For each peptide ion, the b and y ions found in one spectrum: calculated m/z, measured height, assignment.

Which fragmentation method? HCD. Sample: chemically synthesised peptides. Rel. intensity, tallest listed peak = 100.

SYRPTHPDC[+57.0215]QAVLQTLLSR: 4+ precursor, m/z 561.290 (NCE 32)
1) 175.119	7% y1
2) 244.663	2% y4^2+
3) 262.151	11% y2
4) 359.216	2% y6^2+
5) 371.685	1% b6^2+
6) 375.235	28% y3
7) 407.204	3% b3
8) 414.849	3% b10^3+
9) 438.528	3% b11^3+
10) 477.725	4% b8^2+
11) 488.319	18% y4
12) 557.740	9% b9^2+
13) 585.614	2% b15^3+
14) 589.367	45% y5
15) 605.304	2% b5
16) 621.770	54% b10^2+
17) 657.288	100% b11^2+
18) 706.822	53% b12^2+
19) 717.425	27% y6
20) 742.363	21% b6
21) 763.364	13% b13^2+
22) 827.394	3% b14^2+
23) 830.509	14% y7
24) 954.443	4% b8

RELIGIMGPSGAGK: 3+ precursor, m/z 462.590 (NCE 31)
1) 147.113	5% y1
2) 204.134	7% y2
3) 256.663	1% b4^2+
4) 258.642	20% y6^2+
5) 275.171	4% y3
6) 286.151	2% b2
7) 287.153	5% y7^2+
8) 332.193	11% y4
9) 341.716	1% b6^2+
10) 352.673	4% y8^2+
11) 399.235	10% b3
12) 419.225	16% y5
13) 512.319	7% b4
14) 516.278	38% y6
15) 556.300	2% b11^2+
16) 569.341	100% b5
17) 573.299	79% y7
18) 682.425	74% b6
19) 704.340	34% y8
20) 813.465	5% b7
21) 817.424	1% y9
22) 870.487	5% b8
23) 874.445	2% y10

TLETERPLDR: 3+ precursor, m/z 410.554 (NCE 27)
1) 175.119	10% y1
2) 215.139	9% b2
3) 328.696	2% y5^2+
4) 393.217	2% y6^2+
5) 443.741	13% y7^2+
6) 445.229	1% b4
7) 500.283	4% y4
8) 508.262	100% y8^2+
9) 564.804	16% y9^2+

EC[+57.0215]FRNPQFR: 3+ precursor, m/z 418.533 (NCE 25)
1) 161.597	1% y2^2+
2) 175.119	8% y1
3) 274.153	100% y4^2+
4) 290.081	5% b2
5) 322.187	42% y2
6) 331.174	1% y5^2+
7) 354.150	1% b5^2+
8) 409.225	34% y6^2+
9) 450.246	34% y3
10) 482.759	99% y7^2+
11) 547.299	40% y4
12) 562.775	27% y8^2+
13) 661.342	5% y5
14) 707.293	6% b5

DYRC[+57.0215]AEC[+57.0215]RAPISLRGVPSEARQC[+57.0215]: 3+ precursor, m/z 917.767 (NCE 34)
1) 179.048	36% y1
2) 279.098	8% b2
3) 307.107	13% y2
4) 424.190	6% y7^2+
5) 435.199	22% b3
6) 463.208	5% y3
7) 534.245	100% y4
8) 556.224	9% b8^2+
9) 591.743	6% b9^2+
10) 636.828	4% y11^2+
11) 750.320	4% y6
12) 785.412	24% y14^2+
13) 795.309	26% b6
14) 820.930	26% y15^2+
15) 847.373	42% y7
16) 874.920	10% b14^2+
17) 903.430	10% b15^2+
18) 946.441	7% y8
19) 978.996	12% y17^2+
20) 1003.463	25% y9
21) 1043.518	8% y18^2+
22) 1109.528	12% b19^2+